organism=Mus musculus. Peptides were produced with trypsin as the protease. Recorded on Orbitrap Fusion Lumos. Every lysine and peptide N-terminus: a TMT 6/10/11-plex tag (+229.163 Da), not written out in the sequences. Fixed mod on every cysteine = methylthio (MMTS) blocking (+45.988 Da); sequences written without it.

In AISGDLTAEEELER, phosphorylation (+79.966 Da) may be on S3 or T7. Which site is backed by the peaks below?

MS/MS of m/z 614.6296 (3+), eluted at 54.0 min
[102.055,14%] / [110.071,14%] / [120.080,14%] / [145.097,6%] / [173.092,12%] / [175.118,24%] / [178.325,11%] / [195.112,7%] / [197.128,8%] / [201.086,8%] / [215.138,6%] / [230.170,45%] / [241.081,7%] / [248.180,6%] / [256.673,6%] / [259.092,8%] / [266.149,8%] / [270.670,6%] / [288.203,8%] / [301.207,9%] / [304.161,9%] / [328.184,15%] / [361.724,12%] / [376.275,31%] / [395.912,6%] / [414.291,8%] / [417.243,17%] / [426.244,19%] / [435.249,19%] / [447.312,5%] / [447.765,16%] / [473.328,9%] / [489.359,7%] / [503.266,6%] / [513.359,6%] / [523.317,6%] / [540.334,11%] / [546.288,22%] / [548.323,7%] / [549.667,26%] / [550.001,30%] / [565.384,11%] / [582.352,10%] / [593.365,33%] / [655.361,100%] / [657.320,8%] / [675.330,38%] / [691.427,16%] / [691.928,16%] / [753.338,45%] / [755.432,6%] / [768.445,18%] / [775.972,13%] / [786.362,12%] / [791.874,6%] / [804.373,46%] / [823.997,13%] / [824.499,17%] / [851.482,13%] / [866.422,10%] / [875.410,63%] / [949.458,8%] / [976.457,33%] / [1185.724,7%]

Site: S3. Peptide: AIS(+79.97)GDLTAEEELER. The assignment to S3 agrees with b5 at 753.338, b6 at 866.422 and y8 at 976.457, while the assignment to T7 does not.

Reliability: confident
Peaks accounted for:
175.118: y1
304.161: y2
417.243: y3
546.288: y4
675.330: y5
804.373: y6
875.410: y7
976.457: y8
301.207: b1
414.291: b2
753.338: b5
866.422: b6
657.320: y5-H2O
786.362: y6-H2O
540.334: b4-H3PO4
655.361: b5-H3PO4
768.445: b6-H3PO4
949.458: b7-H2O
145.097: internal-TA-CO
173.092: internal-TA
197.128: internal-LT-H2O
201.086: internal-AE
215.138: internal-LT
241.081: internal-EE-H2O
259.092: internal-EE
102.055: imm E
230.170: whole tag